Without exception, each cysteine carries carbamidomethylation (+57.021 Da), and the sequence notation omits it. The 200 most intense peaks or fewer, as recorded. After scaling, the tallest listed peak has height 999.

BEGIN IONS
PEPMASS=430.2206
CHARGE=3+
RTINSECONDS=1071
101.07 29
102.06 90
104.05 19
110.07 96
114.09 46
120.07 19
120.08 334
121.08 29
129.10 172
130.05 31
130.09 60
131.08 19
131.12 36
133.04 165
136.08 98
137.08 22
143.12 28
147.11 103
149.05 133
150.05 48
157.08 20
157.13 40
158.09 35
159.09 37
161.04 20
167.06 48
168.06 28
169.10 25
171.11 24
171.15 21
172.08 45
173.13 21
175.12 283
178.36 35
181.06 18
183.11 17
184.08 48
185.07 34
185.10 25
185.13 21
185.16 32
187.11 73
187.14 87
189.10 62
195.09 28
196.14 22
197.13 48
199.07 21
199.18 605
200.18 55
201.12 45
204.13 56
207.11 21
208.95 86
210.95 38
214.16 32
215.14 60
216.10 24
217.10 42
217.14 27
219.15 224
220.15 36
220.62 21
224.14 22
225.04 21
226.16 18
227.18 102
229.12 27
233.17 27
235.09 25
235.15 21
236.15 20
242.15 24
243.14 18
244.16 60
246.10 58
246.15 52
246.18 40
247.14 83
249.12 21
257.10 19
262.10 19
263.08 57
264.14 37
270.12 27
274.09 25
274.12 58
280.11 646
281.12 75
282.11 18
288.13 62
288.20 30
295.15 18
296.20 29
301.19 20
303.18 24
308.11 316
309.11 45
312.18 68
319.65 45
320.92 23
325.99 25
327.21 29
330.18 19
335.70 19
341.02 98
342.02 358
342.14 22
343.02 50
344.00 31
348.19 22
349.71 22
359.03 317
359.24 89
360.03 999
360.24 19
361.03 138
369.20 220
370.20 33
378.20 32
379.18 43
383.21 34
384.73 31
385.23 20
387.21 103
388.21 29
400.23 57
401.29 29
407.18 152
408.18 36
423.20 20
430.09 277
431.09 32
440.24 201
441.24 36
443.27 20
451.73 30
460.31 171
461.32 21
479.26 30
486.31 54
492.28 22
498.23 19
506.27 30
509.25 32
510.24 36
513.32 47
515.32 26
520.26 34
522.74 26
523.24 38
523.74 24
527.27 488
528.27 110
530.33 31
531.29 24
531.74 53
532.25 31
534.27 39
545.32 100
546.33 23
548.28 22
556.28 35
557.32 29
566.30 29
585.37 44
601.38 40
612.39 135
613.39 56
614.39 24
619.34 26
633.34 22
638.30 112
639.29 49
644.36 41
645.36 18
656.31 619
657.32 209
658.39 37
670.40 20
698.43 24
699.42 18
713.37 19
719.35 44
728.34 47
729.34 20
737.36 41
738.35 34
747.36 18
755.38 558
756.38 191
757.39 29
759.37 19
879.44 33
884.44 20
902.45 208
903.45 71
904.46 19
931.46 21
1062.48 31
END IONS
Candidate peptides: {"LICFVESAGHR": "99%"}
PTMs: only the fixed ones
Calculated mass: 1287.6394 Da
Error: +0.4 ppm
Matched intensity: 41%
Backbone bonds with an ion: 9 of 10
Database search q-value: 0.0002
Order not shown by the fragments: none
Interpreted peaks: 102.06 (E immonium), 110.07 (H immonium), 120.08 (F immonium), 121.08 (F immonium+i), 133.04 (C(cam) immonium), 158.09 (y1-NH3), 175.12 (y1), 185.10 (y3^2), 199.18 (a2), 200.18 (a2+i), 216.10 (internal SAG), 220.62 (y4^2), 227.18 (b2), 264.14 (y5^2), 295.15 (y2-NH3), 312.18 (y2), 319.65 (y6-H2O^2), 369.20 (y3), 370.20 (y3+i), 378.20 (y7^2), 387.21 (b3), 388.21 (b3+i), 407.18 (internal CFV), 408.18 (internal CFV+i), 440.24 (y4), 441.24 (y4+i), 451.73 (y8^2), 509.25 (y5-H2O), 510.24 (y5-NH3), 520.26 (internal ICFV), 522.74 (y9-H2O^2), 523.24 (y9-NH3^2), 523.74 (y9-NH3^2+i), 527.27 (y5), 528.27 (y5+i), 531.74 (y9^2), 532.25 (y9^2+i), 534.27 (b4), 638.30 (y6-H2O), 656.31 (y6), 657.32 (y6+i), 737.36 (y7-H2O), 738.35 (y7-NH3), 755.38 (y7), 756.38 (y7+i), 757.39 (y7+2i), 884.44 (y8-H2O), 902.45 (y8), 903.45 (y8+i), 904.46 (y8+2i), 1062.48 (y9)

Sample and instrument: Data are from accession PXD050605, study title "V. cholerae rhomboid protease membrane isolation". Source organism: Vibrio cholerae O1 biovar El Tor str. N16961. Recorded for this sample: strain: N16961; material: membrane fraction; fraction: gel band 10. The peptides result from digestion with trypsin. The instrument used was Orbitrap Fusion Lumos.